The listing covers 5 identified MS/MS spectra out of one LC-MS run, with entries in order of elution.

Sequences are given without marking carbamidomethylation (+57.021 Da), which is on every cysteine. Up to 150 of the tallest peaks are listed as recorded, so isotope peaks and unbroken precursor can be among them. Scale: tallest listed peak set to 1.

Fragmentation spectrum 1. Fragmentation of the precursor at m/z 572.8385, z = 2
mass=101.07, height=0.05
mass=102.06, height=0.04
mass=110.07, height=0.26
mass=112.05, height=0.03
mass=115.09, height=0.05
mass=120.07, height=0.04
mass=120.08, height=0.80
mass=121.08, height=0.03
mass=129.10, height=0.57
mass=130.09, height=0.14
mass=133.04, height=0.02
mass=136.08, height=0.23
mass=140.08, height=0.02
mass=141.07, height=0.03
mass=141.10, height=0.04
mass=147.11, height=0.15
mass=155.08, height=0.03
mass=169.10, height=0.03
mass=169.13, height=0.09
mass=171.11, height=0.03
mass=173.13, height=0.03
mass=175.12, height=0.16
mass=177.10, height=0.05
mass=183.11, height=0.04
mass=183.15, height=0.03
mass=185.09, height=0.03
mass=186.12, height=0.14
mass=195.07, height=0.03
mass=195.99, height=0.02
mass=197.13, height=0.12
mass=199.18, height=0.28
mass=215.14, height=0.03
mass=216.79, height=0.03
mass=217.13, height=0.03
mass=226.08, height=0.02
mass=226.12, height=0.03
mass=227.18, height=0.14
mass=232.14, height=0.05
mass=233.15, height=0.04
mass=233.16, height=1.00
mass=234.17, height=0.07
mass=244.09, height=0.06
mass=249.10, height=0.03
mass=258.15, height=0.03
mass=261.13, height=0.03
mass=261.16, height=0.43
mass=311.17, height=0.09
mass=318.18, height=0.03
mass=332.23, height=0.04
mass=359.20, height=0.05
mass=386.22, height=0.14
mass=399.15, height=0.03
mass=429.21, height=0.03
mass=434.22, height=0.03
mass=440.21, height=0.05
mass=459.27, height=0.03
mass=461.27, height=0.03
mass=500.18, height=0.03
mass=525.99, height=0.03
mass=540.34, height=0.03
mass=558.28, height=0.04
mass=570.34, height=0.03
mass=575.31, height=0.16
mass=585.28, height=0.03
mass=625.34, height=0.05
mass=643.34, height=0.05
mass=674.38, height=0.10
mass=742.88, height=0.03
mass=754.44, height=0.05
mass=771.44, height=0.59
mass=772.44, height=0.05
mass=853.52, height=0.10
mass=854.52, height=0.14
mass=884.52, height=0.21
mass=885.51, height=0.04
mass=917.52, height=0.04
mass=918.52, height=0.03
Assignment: FILPVNEGKK 99%
Mass error: -2.4 ppm | Taxon: Homo sapiens | Stretches of unproven order: F1-I2, G8-K9
Peak annotations: 147.11 = y1+ +K, 332.23 = y3+ +GK, 461.27 = y4+ +E, 575.31 = y5+ +N, 674.38 = y6+ +V, 771.44 = y7+ +P, 386.22 = y7++, 884.52 = y8+ +L, 261.16 = b2+ +FI, 129.10 = y1-H2O+, 130.09 = y1-NH3+, 558.28 = y5-NH3+, 233.16 = a2+, 169.13 = PV-CO internal, 186.12 = GK internal, 197.13 = PV internal, 199.18 = IL-CO internal, 226.08 = NE-H2O internal, 227.18 = IL internal, 244.09 = NE internal, 311.17 = PVN internal, 429.21 = NEGK internal, 440.21 = PVNE internal, 102.06 = imm E, 120.08 = imm F, 121.08 = imm F iso1, 234.17 = a2+ iso1, 772.44 = y7+ iso1, 885.51 = y8+ iso1

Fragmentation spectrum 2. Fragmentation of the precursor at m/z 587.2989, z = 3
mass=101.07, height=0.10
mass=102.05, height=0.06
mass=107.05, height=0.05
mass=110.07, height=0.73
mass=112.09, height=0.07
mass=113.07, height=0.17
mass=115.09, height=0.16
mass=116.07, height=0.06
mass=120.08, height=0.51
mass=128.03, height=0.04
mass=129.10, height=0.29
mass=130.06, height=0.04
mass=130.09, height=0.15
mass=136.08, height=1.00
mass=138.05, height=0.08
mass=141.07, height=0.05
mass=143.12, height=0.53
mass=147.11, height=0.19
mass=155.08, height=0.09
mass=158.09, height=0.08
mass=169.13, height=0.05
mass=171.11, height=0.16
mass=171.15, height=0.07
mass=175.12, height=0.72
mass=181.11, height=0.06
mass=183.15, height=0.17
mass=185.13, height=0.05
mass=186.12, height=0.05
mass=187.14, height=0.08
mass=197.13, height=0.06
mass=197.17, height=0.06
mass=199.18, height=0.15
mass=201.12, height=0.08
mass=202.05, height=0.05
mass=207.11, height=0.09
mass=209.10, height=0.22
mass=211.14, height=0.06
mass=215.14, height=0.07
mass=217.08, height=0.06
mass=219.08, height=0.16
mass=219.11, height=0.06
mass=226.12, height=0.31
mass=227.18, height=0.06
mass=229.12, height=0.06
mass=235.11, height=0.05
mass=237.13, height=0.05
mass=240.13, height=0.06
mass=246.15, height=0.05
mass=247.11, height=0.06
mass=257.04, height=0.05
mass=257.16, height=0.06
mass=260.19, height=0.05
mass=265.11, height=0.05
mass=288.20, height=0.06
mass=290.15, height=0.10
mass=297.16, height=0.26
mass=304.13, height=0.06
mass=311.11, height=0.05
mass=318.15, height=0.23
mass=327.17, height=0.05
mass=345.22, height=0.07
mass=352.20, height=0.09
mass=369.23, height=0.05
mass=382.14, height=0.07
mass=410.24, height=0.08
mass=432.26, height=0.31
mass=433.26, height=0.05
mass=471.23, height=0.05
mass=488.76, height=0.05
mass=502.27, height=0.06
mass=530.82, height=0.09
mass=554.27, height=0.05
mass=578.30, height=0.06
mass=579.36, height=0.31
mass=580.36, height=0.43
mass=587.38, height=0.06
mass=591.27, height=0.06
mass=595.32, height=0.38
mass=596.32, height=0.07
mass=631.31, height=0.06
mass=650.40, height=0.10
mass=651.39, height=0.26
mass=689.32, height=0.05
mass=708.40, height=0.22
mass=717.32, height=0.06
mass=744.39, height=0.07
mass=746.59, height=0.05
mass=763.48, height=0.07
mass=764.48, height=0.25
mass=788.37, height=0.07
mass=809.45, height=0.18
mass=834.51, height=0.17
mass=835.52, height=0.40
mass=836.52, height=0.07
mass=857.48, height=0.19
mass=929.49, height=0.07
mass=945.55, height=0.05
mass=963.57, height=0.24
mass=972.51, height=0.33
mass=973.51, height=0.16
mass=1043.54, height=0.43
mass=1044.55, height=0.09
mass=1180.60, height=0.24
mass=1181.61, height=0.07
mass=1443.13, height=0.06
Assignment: VAM[Oxidation]YVHAYTLYSAVR 99%
Mass error: -0.8 ppm | Taxon: Homo sapiens | Stretches of unproven order: Y4-V5, A13-V14
Peak annotations: 175.12 = y1+ +R, 345.22 = y3+ +AV, 432.26 = y4+ +S, 595.32 = y5+ +Y, 708.40 = y6+ +L, 809.45 = y7+ +T, 972.51 = y8+ +Y, 1043.54 = y9+ +A, 1180.60 = y10+ +H, 554.27 = y14+++, 171.11 = b2+ +VA, 318.15 = b3+ +M[Oxidation], 788.37 = b7+, 158.09 = y1-NH3+, 257.16 = y2-NH3+, 143.12 = a2+, 290.15 = a3+, 181.11 = HA-CO internal, 187.14 = TL-CO internal, 197.13 = TL-H2O internal, 207.11 = AY-CO internal, 209.10 = HA internal, 215.14 = TL internal, 219.08 = AM[Oxidation] internal, 235.11 = AY internal, 237.13 = VH internal, 382.14 = AM[Oxidation]Y internal, 471.23 = YVHA internal, 110.07 = imm H, 112.09 = imm R-NH3, 136.08 = imm Y, 433.26 = y4+ iso1, 973.51 = y8+ iso1, 1044.55 = y9+ iso1, 1181.61 = y10+ iso1

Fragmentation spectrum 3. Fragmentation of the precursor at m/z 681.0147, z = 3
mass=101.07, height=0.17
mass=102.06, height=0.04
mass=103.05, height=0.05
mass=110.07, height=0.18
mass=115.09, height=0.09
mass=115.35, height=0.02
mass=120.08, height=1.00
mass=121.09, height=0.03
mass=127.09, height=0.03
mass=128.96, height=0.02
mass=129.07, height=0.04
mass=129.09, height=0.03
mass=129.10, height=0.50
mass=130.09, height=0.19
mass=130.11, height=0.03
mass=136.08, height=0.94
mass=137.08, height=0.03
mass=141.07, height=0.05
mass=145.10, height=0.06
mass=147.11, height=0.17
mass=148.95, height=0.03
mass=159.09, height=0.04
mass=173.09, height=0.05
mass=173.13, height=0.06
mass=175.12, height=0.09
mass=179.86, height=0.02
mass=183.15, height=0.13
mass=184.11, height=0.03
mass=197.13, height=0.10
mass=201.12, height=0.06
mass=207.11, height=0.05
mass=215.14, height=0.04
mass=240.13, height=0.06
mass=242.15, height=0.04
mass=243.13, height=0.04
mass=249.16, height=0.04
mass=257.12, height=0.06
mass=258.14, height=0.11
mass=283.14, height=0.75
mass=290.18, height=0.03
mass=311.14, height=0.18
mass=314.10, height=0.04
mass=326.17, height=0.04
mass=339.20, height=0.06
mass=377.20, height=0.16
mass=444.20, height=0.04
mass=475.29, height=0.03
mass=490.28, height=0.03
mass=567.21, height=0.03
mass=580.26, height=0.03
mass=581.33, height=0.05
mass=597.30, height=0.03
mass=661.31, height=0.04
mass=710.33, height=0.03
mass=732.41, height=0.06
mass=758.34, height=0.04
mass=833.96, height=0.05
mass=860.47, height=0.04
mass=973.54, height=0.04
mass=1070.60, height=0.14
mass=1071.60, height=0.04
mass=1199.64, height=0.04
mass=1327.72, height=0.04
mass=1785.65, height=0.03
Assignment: FYAGQM[Oxidation]KEPIQLEITEK 99%
Mass error: -0.7 ppm | Taxon: Homo sapiens | Stretches of unproven order: F1-Y2, A3-M6, L12-E13, T15-E16
Peak annotations: 147.11 = y1+ +K, 377.20 = y3+ +TE, 490.28 = y4+ +I, 732.41 = y6+ +LE, 860.47 = y7+ +Q, 973.54 = y8+ +I, 1070.60 = y9+ +P, 1199.64 = y10+ +E, 1327.72 = y11+ +K, 311.14 = b2+ +FY, 129.10 = y1-H2O+, 130.09 = y1-NH3+, 258.14 = y2-H2O+, 283.14 = a2+, 129.07 = AG internal, 197.13 = IT-H2O internal, 215.14 = IT internal, 242.15 = IQ internal, 243.13 = LE internal, 257.12 = AGQ internal, 339.20 = PIQ internal, 581.33 = PIQLE internal, 101.07 = imm Q, 102.06 = imm E, 120.08 = imm F, 136.08 = imm Y, 121.09 = imm F iso1, 130.11 = y1-H2O+ iso1, 137.08 = imm Y iso1, 1071.60 = y9+ iso1

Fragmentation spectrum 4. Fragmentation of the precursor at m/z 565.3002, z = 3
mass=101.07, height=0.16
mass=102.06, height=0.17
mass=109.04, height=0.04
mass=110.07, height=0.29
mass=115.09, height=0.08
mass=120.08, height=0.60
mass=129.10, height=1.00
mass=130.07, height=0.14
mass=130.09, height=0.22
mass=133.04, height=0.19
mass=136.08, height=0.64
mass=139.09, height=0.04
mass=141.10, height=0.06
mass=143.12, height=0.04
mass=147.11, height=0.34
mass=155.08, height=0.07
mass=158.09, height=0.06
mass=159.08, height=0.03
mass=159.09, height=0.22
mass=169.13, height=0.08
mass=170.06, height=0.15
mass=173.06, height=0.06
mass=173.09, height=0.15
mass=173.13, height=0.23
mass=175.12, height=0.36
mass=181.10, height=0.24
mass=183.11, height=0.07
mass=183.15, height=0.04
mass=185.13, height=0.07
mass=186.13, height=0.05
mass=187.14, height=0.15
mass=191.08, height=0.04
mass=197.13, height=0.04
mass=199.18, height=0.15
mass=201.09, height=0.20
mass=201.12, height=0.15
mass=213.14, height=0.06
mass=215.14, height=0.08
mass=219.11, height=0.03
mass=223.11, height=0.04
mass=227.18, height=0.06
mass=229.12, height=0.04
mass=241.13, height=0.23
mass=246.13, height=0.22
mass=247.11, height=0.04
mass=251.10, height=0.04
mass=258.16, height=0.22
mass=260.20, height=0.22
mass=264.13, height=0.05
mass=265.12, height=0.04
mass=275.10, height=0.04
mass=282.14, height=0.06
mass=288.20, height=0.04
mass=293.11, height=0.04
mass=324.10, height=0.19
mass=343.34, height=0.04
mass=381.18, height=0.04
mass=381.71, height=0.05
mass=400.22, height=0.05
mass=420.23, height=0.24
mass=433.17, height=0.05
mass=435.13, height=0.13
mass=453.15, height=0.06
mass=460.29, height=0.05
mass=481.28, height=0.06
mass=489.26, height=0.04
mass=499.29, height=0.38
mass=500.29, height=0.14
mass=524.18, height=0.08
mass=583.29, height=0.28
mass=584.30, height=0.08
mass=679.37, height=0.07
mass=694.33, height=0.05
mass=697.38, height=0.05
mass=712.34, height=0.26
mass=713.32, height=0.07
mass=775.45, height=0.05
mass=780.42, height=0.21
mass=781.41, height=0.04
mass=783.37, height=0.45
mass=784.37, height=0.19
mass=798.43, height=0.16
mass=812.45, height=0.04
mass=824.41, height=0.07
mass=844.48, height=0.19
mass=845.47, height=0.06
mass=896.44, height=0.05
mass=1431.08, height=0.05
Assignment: DGVKVPTTLAEYCIK 99%
Mass error: +1.8 ppm | Taxon: Homo sapiens | Stretches of unproven order: D1-G2, V3-K4, P6-T7, A10-E11
Peak annotations: 147.11 = y1+ +K, 260.20 = y2+ +I, 420.23 = y3+ +C, 583.29 = y4+ +Y, 783.37 = y6+ +AE, 896.44 = y7+ +L, 173.06 = b2+ +DG, 400.22 = b4+ +VK, 499.29 = b5+ +V, 697.38 = b7+ +PT, 798.43 = b8+ +T, 129.10 = y1-H2O+, 130.09 = y1-NH3+, 694.33 = y5-H2O+, 481.28 = b5-H2O+, 679.37 = b7-H2O+, 780.42 = b8-H2O+, 524.18 = AEYC internal, 102.06 = imm E, 133.04 = imm C(cam), 136.08 = imm Y, 500.29 = b5+ iso1, 784.37 = y6+ iso1

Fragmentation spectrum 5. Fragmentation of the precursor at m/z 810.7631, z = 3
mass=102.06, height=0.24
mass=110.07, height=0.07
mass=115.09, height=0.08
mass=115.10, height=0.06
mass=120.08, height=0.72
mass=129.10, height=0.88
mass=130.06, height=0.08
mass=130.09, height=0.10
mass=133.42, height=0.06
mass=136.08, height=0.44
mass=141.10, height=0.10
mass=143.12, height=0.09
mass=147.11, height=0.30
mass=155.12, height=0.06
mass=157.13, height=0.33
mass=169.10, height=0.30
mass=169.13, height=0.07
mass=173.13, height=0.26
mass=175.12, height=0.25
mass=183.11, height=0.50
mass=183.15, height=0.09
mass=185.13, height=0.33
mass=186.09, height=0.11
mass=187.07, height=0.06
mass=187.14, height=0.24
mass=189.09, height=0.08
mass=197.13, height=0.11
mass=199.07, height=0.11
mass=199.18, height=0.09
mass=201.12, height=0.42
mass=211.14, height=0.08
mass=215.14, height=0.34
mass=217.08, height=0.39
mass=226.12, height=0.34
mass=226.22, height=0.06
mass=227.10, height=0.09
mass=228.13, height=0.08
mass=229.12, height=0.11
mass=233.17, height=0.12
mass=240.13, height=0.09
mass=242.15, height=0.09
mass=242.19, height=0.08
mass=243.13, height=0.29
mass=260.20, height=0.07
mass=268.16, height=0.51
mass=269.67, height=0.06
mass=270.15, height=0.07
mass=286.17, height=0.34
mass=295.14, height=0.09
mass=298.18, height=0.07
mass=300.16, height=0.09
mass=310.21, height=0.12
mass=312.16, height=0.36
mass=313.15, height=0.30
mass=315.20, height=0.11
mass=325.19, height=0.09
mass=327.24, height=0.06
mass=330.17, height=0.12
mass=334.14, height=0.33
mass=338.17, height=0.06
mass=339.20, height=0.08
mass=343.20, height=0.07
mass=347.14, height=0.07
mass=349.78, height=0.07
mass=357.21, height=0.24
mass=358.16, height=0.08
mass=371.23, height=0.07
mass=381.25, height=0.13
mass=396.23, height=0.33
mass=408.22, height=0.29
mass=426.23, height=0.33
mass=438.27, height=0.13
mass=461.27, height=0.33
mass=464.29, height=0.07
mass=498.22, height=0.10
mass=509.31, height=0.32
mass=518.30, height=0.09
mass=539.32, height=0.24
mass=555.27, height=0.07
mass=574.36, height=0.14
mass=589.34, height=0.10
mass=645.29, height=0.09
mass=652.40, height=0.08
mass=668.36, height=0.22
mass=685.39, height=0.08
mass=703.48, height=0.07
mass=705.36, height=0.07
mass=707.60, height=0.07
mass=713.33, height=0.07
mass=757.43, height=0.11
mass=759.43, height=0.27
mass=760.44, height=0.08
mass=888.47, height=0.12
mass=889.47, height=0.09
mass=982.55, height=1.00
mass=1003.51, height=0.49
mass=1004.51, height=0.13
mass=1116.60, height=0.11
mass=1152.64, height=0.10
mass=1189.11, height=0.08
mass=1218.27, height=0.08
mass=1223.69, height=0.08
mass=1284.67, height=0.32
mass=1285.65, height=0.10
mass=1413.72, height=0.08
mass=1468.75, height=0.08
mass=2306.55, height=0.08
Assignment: ISELDAFLKEPALN[Deamidated]EANLSNLK 99%
Mass error: -0.6 ppm | Taxon: Homo sapiens | Stretches of unproven order: I1-S2, L4-K9, P11-A12, A16-N17, S19-N20
Peak annotations: 147.11 = y1+ +K, 260.20 = y2+ +L, 461.27 = y4+ +SN, 574.36 = y5+ +L, 759.43 = y7+ +AN, 888.47 = y8+ +E, 1003.51 = y9+ +N[Deamidated], 1116.60 = y10+ +L, 1284.67 = y12+ +PA, 1413.72 = y13+ +E, 201.12 = b2+ +IS, 330.17 = b3+ +E, 129.10 = y1-H2O+, 130.09 = y1-NH3+, 242.19 = y2-H2O+, 357.21 = y3-NH3+, 183.11 = b2-H2O+, 312.16 = b3-H2O+, 173.13 = a2+, 300.16 = LDA internal, 334.14 = DAF internal, 358.16 = ELD internal, 426.23 = KEPA internal, 518.30 = FLKE internal, 102.06 = imm E, 120.08 = imm F, 889.47 = y8+ iso1, 1004.51 = y9+ iso1

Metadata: The sample analysed here came from Homo sapiens. Sample details: strain: HUVEC (primary human umbilical vein endothelial cells); material: endothelial cells; treatment: interleukin 1-beta; extract: cytoplasmic fraction; method: Q Exactive, data-dependent acquisition, label-free. Cleaved with trypsin. The technique used to fragment the peptides was HCD.